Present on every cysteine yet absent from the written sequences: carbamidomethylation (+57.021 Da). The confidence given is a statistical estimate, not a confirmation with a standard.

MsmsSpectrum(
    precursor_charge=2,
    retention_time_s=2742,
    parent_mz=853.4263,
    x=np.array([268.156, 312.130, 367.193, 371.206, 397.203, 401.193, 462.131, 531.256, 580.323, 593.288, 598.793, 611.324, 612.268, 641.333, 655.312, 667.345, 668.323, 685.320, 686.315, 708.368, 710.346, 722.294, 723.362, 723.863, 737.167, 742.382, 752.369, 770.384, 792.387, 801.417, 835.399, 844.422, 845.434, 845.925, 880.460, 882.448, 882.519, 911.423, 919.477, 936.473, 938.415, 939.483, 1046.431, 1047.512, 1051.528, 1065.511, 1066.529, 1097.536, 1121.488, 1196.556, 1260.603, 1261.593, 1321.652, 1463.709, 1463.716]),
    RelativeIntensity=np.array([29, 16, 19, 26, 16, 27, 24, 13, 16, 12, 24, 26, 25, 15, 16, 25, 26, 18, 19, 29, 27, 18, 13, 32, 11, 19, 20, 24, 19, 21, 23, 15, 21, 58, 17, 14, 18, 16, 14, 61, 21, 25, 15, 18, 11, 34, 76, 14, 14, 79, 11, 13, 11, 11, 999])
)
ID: EIPGIMEGTGKPEYGK [0.90]
Formula: C75H120N18O25S | Theoretical neutral mass: 1704.8393 Da | Precursor mass error: -0.7 ppm | Matched intensity: 63% | Bond coverage: 7 of 15 | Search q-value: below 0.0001 | Protein's organism: Flavobacterium johnsoniae | Precursor neutral mass: 1704.838 Da
Ions assigned:
- y3, 367.193
- b4, 397.203
- y5, 593.288
- y11++, 598.793
- b6, 641.333
- y12++, 655.312
- y14-H2O++, 723.362
- y14-NH3++, 723.863
- b7-H2O, 752.369
- b7, 770.384
- prec-H2O++, 844.422
- y9, 936.473
- y10-H2O, 1047.512
- y10, 1065.511
- y11, 1196.556
- b13-H2O, 1321.652
- y14, 1463.716

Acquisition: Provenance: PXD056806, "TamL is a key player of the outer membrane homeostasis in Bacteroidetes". The sample derives from Flavobacterium johnsoniae. Conditions of this sample: medium: CYE medium. Enzyme used for proteolysis: trypsin. Run on timsTOF Pro.